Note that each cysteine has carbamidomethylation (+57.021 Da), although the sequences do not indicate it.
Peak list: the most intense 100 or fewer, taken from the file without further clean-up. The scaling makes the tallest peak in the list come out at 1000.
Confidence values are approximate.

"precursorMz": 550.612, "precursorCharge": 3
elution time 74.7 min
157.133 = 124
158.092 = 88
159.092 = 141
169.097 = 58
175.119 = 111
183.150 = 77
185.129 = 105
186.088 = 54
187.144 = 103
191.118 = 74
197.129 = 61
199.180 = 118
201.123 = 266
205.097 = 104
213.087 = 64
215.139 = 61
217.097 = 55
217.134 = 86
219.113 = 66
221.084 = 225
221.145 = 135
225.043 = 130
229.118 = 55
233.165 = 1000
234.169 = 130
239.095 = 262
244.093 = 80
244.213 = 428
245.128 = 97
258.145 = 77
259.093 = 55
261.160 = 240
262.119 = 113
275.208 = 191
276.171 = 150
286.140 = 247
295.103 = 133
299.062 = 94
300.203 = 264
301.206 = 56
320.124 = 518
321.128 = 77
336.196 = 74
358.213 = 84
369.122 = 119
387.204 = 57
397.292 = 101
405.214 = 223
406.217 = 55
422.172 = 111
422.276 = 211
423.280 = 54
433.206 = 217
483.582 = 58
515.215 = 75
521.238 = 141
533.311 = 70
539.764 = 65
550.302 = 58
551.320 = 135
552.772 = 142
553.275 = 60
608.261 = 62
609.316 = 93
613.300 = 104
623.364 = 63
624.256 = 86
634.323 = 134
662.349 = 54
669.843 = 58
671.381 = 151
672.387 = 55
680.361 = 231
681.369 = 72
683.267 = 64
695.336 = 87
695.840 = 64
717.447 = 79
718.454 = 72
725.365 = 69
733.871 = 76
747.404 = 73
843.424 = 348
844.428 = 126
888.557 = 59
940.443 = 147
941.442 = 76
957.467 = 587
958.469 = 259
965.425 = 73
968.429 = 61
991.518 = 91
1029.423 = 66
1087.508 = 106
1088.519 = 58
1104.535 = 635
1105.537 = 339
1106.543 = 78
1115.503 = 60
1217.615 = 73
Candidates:
#1 LFGDIFNYEEFKK: 0.99
Modifications: none
Molecular formula: C80H112N16O22
Share of listed intensity explained: 50%
Bonds covered: 8 of 12
Taxon: Entamoeba histolytica
Observed mass: 1648.814 Da
Fragment annotation:
a2	233.17
a2 iso1	234.17
b2	261.16
y2	275.21
internal-GDI	286.14
internal-FGD	320.12
internal-FGD iso1	321.13
a4	405.21
a4 iso1	406.22
y3	422.28
y3 iso1	423.28
b4	433.21
y4-H2O	533.31
y8(2+)	552.77
y8(2+) iso1	553.28
y9(2+)	609.32
y5-H2O	662.35
y5	680.36
y5 iso1	681.37
y11(2+)	695.34
y11(2+) iso1	695.84
y6	843.42
y6 iso1	844.43
y7-NH3	940.44
y7-NH3 iso1	941.44
y7	957.47
y7 iso1	958.47
y8-NH3	1087.51
y8-NH3 iso1	1088.52
y8	1104.54
y8 iso1	1105.54
y8 iso2	1106.54
y9	1217.62

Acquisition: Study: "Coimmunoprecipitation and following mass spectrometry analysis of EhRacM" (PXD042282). The sample was sourced from Entamoeba histolytica HM-1:IMSS. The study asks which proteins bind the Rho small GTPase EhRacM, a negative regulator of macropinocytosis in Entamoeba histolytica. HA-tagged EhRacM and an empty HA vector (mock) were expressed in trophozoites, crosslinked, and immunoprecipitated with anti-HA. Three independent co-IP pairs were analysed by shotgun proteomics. Sample conditions: strain: HM-1:IMSS; material: trophozoites; genotype: empty vector (pEhEx-HA mock); treatment: DSP crosslinking; medium: BIS medium; extract: anti-HA co-immunoprecipitation eluate. The digestion used trypsin. Which instrument? Orbitrap Fusion Lumos.